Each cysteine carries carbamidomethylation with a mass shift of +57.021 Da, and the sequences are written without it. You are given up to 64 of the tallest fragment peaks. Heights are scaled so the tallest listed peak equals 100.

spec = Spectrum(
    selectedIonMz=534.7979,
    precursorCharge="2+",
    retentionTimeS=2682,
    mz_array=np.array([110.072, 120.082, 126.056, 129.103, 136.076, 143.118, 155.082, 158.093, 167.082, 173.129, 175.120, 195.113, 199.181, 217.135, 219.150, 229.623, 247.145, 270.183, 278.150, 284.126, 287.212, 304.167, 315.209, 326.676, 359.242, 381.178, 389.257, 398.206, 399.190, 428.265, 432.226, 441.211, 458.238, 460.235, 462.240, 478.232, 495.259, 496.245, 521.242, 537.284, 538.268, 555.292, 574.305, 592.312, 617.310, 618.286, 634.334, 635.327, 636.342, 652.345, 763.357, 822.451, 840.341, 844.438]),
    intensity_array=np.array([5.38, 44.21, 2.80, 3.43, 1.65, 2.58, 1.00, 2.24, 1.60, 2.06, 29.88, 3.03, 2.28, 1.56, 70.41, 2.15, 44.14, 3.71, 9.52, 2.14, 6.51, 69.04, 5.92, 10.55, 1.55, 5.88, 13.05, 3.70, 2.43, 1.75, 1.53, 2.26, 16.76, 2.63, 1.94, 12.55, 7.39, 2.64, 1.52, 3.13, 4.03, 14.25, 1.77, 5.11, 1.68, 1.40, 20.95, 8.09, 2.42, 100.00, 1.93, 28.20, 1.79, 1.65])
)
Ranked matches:
* FVGLPPPADR [high, 99%]
Modifications: none
Explained intensity: 83%
Cleavages seen: 6 of 9
Fragment assignments: 175.120: y1+, 458.238: y4+, 555.292: y5+, 278.150: y5++, 652.345: y6+, 326.676: y6++, 822.451: y8+, 247.145: b2+, 304.167: b3+, 158.093: y1-NH3+, 441.211: y4-NH3+, 537.284: y5-H2O+, 538.268: y5-NH3+, 634.334: y6-H2O+, 219.150: a2+, 195.113: int(PP), 270.183: int(VGL), 284.126: int(PAD), 381.178: int(PPAD), 478.232: int(PPPAD), 120.082: imm F

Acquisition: The biological material was derived from Homo sapiens. The data were collected using HCD fragmentation.